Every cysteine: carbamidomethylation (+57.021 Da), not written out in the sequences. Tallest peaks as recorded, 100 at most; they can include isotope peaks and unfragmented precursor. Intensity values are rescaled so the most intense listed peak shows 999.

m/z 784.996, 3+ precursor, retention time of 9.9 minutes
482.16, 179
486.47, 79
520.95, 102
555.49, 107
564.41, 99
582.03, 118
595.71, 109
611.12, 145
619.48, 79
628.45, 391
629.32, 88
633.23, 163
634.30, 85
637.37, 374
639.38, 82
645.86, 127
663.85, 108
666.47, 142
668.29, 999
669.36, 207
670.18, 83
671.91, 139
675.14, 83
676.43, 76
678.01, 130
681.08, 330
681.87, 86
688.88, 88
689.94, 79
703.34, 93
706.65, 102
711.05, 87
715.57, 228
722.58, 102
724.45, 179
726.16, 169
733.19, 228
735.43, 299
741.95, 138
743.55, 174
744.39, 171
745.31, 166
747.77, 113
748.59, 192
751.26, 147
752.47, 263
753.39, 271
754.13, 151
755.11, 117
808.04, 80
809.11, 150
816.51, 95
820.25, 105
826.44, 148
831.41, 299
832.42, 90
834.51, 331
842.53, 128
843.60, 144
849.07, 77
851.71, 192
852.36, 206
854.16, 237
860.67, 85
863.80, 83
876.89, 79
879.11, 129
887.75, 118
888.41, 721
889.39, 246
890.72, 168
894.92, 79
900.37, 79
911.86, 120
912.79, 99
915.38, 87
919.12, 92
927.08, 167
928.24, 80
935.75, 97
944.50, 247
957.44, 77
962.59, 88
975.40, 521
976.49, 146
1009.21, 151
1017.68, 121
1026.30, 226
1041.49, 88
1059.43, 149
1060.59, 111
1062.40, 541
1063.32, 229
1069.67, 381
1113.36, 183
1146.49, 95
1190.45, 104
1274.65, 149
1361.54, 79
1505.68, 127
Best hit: QSSYGQHGSGSSQSSGYGQ(deam)YGSR (probable, 90%)
Mods: deamidation on Q19
Protein match: Filaggrin-2 (FLG2, Q5D862)
Taxon: Homo sapiens
Fragment ions: 668.29 y6, 888.41 y8, 1062.40 y10, 975.40 y9, 1069.67 y21++, 637.37 b13-H2O++, 834.51 b17-H2O++, 831.41 y7, 944.50 y19++, 889.39 y8 13C, 1063.32 y10 13C, 733.19 b15++, 669.36 y6 13C, 482.16 y4, 633.23 b6-H2O, 976.49 y9 13C, 611.12 y5 or y18+++, 595.71 y11++, 1190.45 y11, 832.42 y7 13C, 915.38 b9-NH3, 634.30 b6-H2O 13C, 639.38 y12++, 1361.54 b14-NH3, 957.44 y9-H2O

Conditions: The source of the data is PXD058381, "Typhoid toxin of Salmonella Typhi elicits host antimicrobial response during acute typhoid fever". Sample origin: Homo sapiens. Experimental condition: material: blood plasma, immunodepleted of 14 abundant proteins. Enzymatic digestion was performed using trypsin. Fragmentation: CID; instrument: LTQ Orbitrap Elite. Low-resolution MS/MS; allow 0.5 m/z on fragment masses.